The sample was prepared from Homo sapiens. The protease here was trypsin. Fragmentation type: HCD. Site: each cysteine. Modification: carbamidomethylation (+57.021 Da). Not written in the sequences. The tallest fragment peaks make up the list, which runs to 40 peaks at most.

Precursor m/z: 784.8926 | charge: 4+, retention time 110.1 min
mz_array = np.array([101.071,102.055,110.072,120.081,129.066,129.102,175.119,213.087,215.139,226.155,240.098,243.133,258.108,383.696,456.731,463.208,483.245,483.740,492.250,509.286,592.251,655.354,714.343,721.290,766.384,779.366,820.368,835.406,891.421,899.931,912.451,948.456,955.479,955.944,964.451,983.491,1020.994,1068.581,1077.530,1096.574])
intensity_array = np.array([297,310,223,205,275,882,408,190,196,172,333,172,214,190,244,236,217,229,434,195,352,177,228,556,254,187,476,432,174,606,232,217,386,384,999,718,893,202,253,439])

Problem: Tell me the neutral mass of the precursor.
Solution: 3135.541 Da, obtained as 4 × (m/z − 1.00728).

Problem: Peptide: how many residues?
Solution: Length: 25 residues.

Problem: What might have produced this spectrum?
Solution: EQLRQEQALLEEIERHGEKVEECQR
Confidence: 99%

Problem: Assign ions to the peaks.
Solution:
101.071: Imm-Q
102.055: a1
110.072: Imm-H
175.119: y1
215.139: int. LE-CO
240.098: b2-H2O
243.133: int. LE
258.108: b2
383.696: b6-H2O 2+
456.731: b7 2+
463.208: y3
483.245: b8-H2O 2+
483.740: b8-NH3 2+
492.250: b8 2+
509.286: b4-H2O
592.251: y4
655.354: b5
714.343: y11 2+
721.290: y5
766.384: b6-H2O
820.368: y6
835.406: y13 2+
891.421: y14-NH3 2+
899.931: y14 2+
912.451: b7
948.456: y7
955.944: y15-NH3 2+
964.451: y15 2+
983.491: b8
1020.994: y16 2+
1068.581: a9
1077.530: y17 2+
1096.574: b9

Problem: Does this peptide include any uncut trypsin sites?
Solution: The chain stayed uncut after R4, R15 and K19, which makes 3.

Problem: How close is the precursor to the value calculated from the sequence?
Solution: We calculate m/z 784.8915, so the error is +1.5 ppm.

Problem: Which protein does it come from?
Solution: Plectin (PLEC, Q15149), residues 1383 to 1407.

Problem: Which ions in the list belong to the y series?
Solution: y1, y3, y4, y5, y6, y7, y11, y13, y14, y15, y16 and y17.